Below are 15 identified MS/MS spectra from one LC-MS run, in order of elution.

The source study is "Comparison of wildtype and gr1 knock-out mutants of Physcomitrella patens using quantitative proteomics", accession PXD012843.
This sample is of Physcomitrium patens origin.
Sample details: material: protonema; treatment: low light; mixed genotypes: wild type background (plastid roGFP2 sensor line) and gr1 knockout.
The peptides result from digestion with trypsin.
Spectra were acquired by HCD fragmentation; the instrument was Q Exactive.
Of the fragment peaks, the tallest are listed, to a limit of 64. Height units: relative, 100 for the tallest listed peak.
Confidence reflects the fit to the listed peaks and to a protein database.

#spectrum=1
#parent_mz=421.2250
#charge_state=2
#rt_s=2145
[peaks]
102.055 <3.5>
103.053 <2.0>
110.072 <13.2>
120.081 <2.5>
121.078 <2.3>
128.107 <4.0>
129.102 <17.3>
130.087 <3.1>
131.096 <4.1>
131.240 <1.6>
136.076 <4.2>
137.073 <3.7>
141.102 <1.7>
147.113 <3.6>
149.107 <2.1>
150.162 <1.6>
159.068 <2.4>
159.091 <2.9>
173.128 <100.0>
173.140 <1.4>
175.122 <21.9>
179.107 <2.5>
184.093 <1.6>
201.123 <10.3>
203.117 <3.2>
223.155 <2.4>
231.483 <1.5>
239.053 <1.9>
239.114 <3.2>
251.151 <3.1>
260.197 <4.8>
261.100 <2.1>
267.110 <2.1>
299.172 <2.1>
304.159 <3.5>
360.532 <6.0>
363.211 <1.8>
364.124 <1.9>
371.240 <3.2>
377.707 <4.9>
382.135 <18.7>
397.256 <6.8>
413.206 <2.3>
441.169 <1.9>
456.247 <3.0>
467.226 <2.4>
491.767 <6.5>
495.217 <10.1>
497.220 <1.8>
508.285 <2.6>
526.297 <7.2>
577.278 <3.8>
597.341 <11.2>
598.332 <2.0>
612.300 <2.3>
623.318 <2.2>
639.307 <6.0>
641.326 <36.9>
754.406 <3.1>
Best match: SLDEHLK
Reliability: 0.99
Mods: none
Elemental formula: C36H60N10O13
Theoretical neutral mass: 840.4341 Da
Cleavages seen: 6 of 6
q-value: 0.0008
Organism: Physcomitrium patens
Assigned peaks:
* 102.055 = imm. E
* 110.072 = imm. H
* 129.102 = y1-H2O
* 130.087 = y1-NH3
* 147.113 = y1
* 173.128 = a2
* 201.123 = b2
* 223.155 = int HL-CO
* 239.114 = int EH-CO
* 251.151 = int HL
* 260.197 = y2
* 267.110 = int EH
* 364.124 = int DEH-H2O
* 377.707 = y6++
* 382.135 = int DEH
* 397.256 = y3
* 495.217 = int LDEH
* 508.285 = y4-H2O
* 526.297 = y4
* 623.318 = y5-H2O
* 641.326 = y5
* 754.406 = y6

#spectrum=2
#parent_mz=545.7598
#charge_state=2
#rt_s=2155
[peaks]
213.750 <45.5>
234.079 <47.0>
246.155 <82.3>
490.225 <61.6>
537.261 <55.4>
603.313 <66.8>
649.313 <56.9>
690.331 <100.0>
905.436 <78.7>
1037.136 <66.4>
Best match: QGNTSLDEAR
Reliability: 0.99
Mods: none
Elemental formula: C42H71N15O19
Theoretical neutral mass: 1089.5051 Da
Cleavages seen: 5 of 9
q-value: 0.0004
Organism: Physcomitrium patens
Assigned peaks:
* 246.155 = y2
* 490.225 = y4
* 603.313 = y5
* 690.331 = y6
* 905.436 = y8

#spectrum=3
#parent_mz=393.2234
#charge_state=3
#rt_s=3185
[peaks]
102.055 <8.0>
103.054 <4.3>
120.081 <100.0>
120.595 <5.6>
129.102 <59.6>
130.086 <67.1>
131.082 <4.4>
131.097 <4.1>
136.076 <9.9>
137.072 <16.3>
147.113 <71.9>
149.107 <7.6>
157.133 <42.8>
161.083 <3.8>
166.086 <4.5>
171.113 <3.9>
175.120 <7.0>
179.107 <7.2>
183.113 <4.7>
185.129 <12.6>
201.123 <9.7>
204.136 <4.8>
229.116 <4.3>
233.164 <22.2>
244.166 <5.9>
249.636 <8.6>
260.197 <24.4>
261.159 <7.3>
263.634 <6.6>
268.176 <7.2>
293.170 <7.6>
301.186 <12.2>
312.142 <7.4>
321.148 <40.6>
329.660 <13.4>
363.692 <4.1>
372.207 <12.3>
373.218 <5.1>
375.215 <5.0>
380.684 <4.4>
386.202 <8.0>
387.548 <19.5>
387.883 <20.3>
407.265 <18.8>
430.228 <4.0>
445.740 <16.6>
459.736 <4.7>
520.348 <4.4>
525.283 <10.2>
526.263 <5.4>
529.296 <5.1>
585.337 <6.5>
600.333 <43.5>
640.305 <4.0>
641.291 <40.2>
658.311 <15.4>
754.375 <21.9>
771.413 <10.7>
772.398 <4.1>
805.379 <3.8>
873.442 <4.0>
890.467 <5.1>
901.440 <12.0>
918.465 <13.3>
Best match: KREEDIFIK
Reliability: 0.99
Mods: none
Elemental formula: C53H88N14O16
Theoretical neutral mass: 1176.6503 Da
Cleavages seen: 5 of 8
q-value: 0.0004
Assigned peaks:
* 102.055 = imm. E
* 120.081 = imm. F
* 129.102 = y1-H2O
* 130.086 = y1-NH3
* 147.113 = y1
* 201.123 = int DI-CO
* 204.136 = y3++
* 229.116 = int DI
* 233.164 = int IF-CO
* 260.197 = y2
* 261.159 = int IF
* 263.634 = b4-NH3++
* 268.176 = b2-NH3
* 321.148 = b5-NH3++
* 329.660 = b5++
* 386.202 = b6++
* 387.548 = prec-NH3+++
* 387.883 = prec-NH3+++ iso1
* 407.265 = y3
* 459.736 = b7++
* 520.348 = y4
* 525.283 = y8++
* 526.263 = b4-NH3
* 640.305 = b5-H2O
* 641.291 = b5-NH3
* 658.311 = b5
* 754.375 = b6-NH3
* 890.467 = a7
* 901.440 = b7-NH3
* 918.465 = b7

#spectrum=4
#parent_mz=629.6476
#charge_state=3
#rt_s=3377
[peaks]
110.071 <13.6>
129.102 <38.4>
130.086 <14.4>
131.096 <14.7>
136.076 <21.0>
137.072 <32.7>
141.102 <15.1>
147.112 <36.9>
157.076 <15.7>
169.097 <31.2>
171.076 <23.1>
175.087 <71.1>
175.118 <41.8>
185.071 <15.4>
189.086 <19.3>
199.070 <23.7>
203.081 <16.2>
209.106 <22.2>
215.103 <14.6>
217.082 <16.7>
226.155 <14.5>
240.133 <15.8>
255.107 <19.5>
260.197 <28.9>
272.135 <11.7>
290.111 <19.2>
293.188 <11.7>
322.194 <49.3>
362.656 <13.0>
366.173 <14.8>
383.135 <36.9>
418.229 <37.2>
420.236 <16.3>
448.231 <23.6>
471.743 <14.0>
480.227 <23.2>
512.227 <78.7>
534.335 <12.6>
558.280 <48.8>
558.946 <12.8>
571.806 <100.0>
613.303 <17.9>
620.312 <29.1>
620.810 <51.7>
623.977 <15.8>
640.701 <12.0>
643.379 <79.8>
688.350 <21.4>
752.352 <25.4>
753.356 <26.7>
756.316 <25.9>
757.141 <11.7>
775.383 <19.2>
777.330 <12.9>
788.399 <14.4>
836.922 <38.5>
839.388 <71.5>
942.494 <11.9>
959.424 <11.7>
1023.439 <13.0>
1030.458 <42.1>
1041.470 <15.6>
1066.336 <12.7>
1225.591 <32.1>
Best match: [+42.0106]-ATPAAAHPGEPSDPKPSSK
Reliability: 0.90
Mods: acetylation on the N-terminus
Elemental formula: C81H127N23O29
Theoretical neutral mass: 1885.9170 Da
Cleavages seen: 7 of 18
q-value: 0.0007
Organism: Physcomitrium patens
Assigned peaks:
* 110.071 = imm. H
* 129.102 = y1-H2O
* 130.086 = y1-NH3
* 147.112 = y1
* 215.103 = b2
* 240.133 = int PAA
* 322.194 = y6++
* 418.229 = y4
* 448.231 = int PAAAH
* 471.743 = y9++
* 558.280 = y17+++
* 613.303 = y12++
* 623.977 = prec-NH3+++
* 643.379 = y6
* 775.383 = b16-NH3++
* 788.399 = y16++
* 836.922 = y17++
* 942.494 = y9
* 1225.591 = y12

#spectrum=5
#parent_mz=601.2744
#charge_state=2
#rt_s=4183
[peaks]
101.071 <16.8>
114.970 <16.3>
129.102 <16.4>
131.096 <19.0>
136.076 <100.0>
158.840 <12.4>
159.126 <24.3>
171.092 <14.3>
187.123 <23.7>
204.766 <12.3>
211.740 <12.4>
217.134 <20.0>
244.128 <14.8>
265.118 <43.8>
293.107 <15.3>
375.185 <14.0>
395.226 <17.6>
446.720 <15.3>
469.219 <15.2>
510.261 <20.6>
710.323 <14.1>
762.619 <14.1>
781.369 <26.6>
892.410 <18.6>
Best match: YEQAAEDFTK
Reliability: 0.99
Mods: none
Elemental formula: C53H76N12O20
Theoretical neutral mass: 1200.5299 Da
Cleavages seen: 5 of 9
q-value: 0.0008
Organism: Physcomitrium patens
Assigned peaks:
* 101.071 = imm. Q
* 129.102 = y1-H2O
* 136.076 = imm. Y
* 265.118 = a2
* 293.107 = b2
* 395.226 = y3
* 510.261 = y4
* 710.323 = y6
* 781.369 = y7
* 892.410 = y8-NH3

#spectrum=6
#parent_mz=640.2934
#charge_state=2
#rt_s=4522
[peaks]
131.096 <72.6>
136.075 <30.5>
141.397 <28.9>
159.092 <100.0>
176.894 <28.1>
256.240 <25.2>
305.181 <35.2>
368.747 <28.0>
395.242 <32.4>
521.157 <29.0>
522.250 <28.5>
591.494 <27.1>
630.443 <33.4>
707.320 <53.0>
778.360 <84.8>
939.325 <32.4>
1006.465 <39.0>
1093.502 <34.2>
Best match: WSDIAGESETGK
Reliability: 0.90
Mods: none
Elemental formula: C54H82N14O22
Theoretical neutral mass: 1278.5728 Da
Cleavages seen: 5 of 11
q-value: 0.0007
Organism: Physcomitrium patens
Assigned peaks:
* 159.092 = imm. W
* 305.181 = y3
* 707.320 = y7
* 778.360 = y8
* 1006.465 = y10
* 1093.502 = y11

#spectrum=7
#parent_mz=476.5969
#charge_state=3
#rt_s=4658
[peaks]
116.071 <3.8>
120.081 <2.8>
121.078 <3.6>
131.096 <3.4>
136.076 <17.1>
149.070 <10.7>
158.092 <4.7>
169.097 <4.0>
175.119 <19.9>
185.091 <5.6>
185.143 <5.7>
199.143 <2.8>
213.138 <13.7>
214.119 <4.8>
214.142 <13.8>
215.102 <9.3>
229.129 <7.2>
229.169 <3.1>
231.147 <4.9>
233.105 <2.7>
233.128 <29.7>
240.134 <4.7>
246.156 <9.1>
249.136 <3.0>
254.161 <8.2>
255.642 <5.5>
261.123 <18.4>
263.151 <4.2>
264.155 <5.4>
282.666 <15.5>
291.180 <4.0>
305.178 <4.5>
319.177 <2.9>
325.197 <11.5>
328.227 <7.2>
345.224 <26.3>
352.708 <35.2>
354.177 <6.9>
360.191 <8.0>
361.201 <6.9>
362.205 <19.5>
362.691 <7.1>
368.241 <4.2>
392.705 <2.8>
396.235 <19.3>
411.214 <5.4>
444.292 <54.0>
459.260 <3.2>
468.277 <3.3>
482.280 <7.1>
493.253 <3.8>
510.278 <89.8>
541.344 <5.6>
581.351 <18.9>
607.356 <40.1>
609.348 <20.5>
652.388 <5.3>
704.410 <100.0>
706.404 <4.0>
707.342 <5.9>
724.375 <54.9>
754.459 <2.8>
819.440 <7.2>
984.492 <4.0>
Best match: RPAANVDPYVVAR
Reliability: 0.99
Mods: none
Elemental formula: C63H102N20O18
Theoretical neutral mass: 1426.7681 Da
Cleavages seen: 11 of 12
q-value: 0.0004
Assigned peaks:
* 136.076 = imm. Y
* 158.092 = y1-NH3
* 169.097 = int PA
* 175.119 = y1
* 199.143 = int VV
* 214.119 = int NV
* 215.102 = int VD
* 229.129 = y2-NH3
* 233.128 = int PY-CO
* 240.134 = int PAA
* 246.156 = y2
* 254.161 = b2
* 255.642 = b5++
* 261.123 = int PY
* 305.178 = b6++
* 325.197 = b3
* 345.224 = y3
* 352.708 = y6++
* 354.177 = b7-NH3++
* 360.191 = int PYV
* 362.205 = int YVV
* 362.691 = b7++
* 368.241 = a4
* 396.235 = b4
* 411.214 = b8++
* 444.292 = y4
* 459.260 = int PYVV
* 482.280 = a5
* 493.253 = b5-NH3
* 510.278 = b5
* 581.351 = a6
* 607.356 = y5
* 609.348 = b6
* 704.410 = y6
* 707.342 = b7-NH3
* 724.375 = b7
* 819.440 = y7
* 984.492 = b9

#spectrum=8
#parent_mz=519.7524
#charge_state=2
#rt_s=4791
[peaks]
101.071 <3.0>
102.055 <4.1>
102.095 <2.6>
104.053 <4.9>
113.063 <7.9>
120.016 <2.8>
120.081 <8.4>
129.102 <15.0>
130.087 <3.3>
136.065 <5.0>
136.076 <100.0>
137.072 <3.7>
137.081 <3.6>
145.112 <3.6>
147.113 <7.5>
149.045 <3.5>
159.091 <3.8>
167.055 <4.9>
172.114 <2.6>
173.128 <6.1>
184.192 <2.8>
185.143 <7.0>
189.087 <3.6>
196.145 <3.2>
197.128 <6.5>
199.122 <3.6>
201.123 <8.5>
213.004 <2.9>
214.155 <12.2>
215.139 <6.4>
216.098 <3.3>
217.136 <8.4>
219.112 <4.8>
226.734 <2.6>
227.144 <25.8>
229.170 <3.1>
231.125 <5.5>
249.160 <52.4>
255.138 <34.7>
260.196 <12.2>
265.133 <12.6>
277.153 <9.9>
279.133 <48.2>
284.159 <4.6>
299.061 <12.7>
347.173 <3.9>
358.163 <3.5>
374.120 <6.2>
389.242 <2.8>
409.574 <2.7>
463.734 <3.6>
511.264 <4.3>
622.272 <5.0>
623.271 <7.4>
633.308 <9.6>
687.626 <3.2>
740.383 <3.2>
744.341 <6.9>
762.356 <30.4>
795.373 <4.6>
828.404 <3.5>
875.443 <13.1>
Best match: YLEDEELK
Reliability: 0.99
Mods: none
Elemental formula: C46H71N9O18
Theoretical neutral mass: 1037.4917 Da
Cleavages seen: 6 of 7
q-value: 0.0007
Organism: Physcomitrium patens
Assigned peaks:
* 102.055 = imm. E
* 129.102 = y1-H2O
* 130.087 = y1-NH3
* 136.076 = imm. Y
* 137.081 = imm. Y iso1
* 147.113 = y1
* 249.160 = a2
* 260.196 = y2
* 277.153 = b2
* 358.163 = int LED
* 374.120 = int EDE
* 389.242 = y3
* 633.308 = y5
* 744.341 = y6-H2O
* 762.356 = y6
* 875.443 = y7

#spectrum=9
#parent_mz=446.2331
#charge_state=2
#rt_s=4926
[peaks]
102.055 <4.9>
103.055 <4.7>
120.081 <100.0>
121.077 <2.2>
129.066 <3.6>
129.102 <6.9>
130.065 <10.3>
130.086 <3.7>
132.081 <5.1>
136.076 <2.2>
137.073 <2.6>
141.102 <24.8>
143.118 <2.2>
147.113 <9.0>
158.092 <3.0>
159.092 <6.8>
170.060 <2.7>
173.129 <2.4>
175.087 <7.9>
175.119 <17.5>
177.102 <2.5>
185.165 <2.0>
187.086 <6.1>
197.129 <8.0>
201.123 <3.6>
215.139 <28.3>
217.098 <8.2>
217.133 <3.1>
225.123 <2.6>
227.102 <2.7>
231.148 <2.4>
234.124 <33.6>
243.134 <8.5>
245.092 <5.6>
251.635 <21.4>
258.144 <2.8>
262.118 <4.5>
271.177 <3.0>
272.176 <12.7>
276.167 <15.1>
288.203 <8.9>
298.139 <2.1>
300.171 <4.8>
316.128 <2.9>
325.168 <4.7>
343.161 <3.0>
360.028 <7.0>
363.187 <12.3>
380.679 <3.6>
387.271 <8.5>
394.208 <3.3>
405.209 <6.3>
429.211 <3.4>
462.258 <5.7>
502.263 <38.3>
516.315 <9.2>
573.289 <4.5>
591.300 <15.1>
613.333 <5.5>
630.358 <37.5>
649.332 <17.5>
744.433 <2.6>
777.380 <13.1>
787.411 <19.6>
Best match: EIFPETR
Reliability: 0.98
Mods: none
Elemental formula: C40H62N10O13
Theoretical neutral mass: 890.4498 Da
Cleavages seen: 5 of 6
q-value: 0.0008
Assigned peaks:
* 102.055 = a1
* 120.081 = imm. F
* 158.092 = y1-NH3
* 175.119 = y1
* 215.139 = a2
* 225.123 = b2-H2O
* 227.102 = int PE
* 243.134 = b2
* 251.635 = y4++
* 276.167 = y2
* 325.168 = y5++
* 405.209 = y3
* 502.263 = y4
* 649.332 = y5

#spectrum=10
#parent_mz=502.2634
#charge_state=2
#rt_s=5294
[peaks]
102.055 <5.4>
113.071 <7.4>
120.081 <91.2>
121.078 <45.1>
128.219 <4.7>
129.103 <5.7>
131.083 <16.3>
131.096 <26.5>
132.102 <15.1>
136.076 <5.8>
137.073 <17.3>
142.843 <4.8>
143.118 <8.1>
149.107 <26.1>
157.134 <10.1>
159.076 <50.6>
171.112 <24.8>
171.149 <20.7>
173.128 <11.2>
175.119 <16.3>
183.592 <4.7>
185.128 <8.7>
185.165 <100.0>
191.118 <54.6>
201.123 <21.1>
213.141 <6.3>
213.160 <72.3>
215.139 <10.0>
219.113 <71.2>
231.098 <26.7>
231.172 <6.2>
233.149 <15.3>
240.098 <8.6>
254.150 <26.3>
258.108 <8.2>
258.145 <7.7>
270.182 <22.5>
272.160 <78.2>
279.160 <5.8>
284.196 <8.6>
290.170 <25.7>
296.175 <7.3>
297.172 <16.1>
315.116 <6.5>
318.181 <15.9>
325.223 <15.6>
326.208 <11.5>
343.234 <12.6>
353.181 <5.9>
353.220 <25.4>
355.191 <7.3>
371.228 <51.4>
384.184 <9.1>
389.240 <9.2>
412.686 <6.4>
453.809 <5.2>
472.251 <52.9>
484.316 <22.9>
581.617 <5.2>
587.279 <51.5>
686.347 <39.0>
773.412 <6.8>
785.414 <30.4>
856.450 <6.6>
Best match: FAVVDAPER
Reliability: 0.99
Mods: none
Elemental formula: C45H70N12O14
Theoretical neutral mass: 1002.5134 Da
Cleavages seen: 6 of 8
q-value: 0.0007
Organism: Physcomitrium patens
Assigned peaks:
* 102.055 = imm. E
* 120.081 = imm. F
* 175.119 = y1
* 191.118 = a2
* 219.113 = b2
* 270.182 = int AVV
* 318.181 = b3
* 384.184 = y3-NH3
* 472.251 = y4
* 587.279 = y5
* 686.347 = y6
* 785.414 = y7
* 856.450 = y8

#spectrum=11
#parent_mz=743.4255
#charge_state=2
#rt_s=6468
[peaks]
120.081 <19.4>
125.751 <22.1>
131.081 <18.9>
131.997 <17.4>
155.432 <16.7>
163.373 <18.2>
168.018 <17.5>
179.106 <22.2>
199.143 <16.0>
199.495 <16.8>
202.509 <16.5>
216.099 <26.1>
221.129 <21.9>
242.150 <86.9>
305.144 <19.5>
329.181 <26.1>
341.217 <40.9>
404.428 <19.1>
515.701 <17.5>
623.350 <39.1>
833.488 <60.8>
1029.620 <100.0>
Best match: LQSQPVPLPGQPPK
Reliability: 0.90
Mods: none
Elemental formula: C68H112N18O19
Theoretical neutral mass: 1484.8351 Da
Cleavages seen: 6 of 13
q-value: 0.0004
Organism: Physcomitrium patens
Assigned peaks:
* 216.099 = int QS
* 242.150 = b2
* 329.181 = b3
* 341.217 = y3
* 623.350 = y6
* 833.488 = y8
* 1029.620 = y10

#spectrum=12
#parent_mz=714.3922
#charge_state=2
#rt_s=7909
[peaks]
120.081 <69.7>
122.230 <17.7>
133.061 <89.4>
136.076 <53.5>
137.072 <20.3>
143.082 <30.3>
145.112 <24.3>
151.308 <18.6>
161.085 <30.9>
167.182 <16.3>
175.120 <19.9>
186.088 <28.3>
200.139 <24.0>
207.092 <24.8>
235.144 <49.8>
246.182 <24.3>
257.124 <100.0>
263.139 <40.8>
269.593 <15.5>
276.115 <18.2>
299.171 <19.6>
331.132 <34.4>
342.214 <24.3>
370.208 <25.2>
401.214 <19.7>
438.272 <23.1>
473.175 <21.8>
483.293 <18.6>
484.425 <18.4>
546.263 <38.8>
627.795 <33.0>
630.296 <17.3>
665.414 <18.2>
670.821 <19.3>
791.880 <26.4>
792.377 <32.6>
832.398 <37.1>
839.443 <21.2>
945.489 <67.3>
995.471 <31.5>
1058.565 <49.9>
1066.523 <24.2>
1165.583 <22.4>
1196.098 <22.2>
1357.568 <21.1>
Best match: AANLLLDENEVVK
Reliability: 0.99
Mods: none
Elemental formula: C62H106N16O22
Theoretical neutral mass: 1426.7668 Da
Cleavages seen: 6 of 12
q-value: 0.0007
Assigned peaks:
* 143.082 = b2
* 246.182 = y2
* 257.124 = b3
* 299.171 = int ANL
* 342.214 = a4
* 370.208 = b4
* 483.293 = b5
* 832.398 = y7
* 945.489 = y8
* 1058.565 = y9
* 1165.583 = b11-NH3

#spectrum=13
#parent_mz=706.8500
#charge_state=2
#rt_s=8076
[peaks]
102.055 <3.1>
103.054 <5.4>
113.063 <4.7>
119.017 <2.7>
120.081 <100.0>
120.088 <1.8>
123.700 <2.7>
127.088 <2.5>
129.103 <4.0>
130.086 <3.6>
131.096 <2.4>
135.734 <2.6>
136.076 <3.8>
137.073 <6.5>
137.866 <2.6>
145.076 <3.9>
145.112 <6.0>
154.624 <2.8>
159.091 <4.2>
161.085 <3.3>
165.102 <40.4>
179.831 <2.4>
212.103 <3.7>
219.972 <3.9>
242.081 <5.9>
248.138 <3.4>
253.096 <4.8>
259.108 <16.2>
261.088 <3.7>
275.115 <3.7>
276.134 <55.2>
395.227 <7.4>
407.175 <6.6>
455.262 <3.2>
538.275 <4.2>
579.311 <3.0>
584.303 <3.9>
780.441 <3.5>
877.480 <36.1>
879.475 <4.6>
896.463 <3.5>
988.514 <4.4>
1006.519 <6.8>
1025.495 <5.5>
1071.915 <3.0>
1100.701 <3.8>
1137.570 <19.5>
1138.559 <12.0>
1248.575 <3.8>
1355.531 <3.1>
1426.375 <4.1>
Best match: FQMEPNTGITFK
Reliability: 0.90
Mods: none
Elemental formula: C64H97N15O19S
Theoretical neutral mass: 1411.6806 Da
Cleavages seen: 4 of 11
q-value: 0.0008
Organism: Physcomitrium patens
Assigned peaks:
* 102.055 = imm. E
* 120.081 = imm. F
* 129.103 = y1-H2O
* 130.086 = y1-NH3
* 212.103 = int PN
* 248.138 = a2
* 259.108 = b2-NH3
* 261.088 = int ME
* 276.134 = b2
* 395.227 = y3
* 407.175 = b3
* 584.303 = int PNTGIT
* 877.480 = y8
* 988.514 = y9-H2O
* 1006.519 = y9
* 1137.570 = y10
* 1248.575 = b11-H2O

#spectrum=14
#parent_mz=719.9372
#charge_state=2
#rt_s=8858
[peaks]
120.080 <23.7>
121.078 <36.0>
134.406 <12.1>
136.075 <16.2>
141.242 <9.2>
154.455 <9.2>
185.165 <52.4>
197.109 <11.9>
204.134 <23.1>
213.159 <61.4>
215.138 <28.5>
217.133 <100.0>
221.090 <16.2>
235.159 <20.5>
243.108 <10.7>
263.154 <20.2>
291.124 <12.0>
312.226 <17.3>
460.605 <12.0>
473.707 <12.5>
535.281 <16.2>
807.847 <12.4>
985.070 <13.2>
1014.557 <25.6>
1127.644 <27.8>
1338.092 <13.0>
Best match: LVVLNQQLIDVGK
Reliability: 0.90
Mods: none
Elemental formula: C65H115N17O19
Theoretical neutral mass: 1437.8555 Da
Cleavages seen: 4 of 12
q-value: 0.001
Organism: Physcomitrium patens
Assigned peaks:
* 185.165 = a2
* 204.134 = y2
* 213.159 = b2
* 312.226 = b3
* 1014.557 = y9
* 1127.644 = y10

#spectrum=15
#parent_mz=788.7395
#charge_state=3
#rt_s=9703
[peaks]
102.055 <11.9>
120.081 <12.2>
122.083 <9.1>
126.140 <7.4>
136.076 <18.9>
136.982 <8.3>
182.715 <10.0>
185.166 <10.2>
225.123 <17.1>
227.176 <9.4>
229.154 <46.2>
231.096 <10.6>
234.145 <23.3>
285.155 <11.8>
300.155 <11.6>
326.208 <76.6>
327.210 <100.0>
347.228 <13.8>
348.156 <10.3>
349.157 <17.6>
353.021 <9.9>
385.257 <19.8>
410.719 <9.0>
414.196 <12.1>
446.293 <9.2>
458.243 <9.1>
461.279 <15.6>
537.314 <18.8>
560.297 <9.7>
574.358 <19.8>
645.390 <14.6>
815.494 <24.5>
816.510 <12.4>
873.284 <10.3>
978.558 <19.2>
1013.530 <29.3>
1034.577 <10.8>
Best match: TEEEALALANDTQYGLAGAVISK
Reliability: 0.90
Mods: none
Elemental formula: C102H166N26O38
Theoretical neutral mass: 2363.1856 Da
Cleavages seen: 8 of 22
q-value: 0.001
Organism: Physcomitrium patens
Assigned peaks:
* 102.055 = imm. E
* 136.076 = imm. Y
* 231.096 = b2
* 234.145 = y2
* 347.228 = y3
* 414.196 = int LAND
* 446.293 = y4
* 574.358 = y6
* 645.390 = y7
* 815.494 = y9
* 978.558 = y10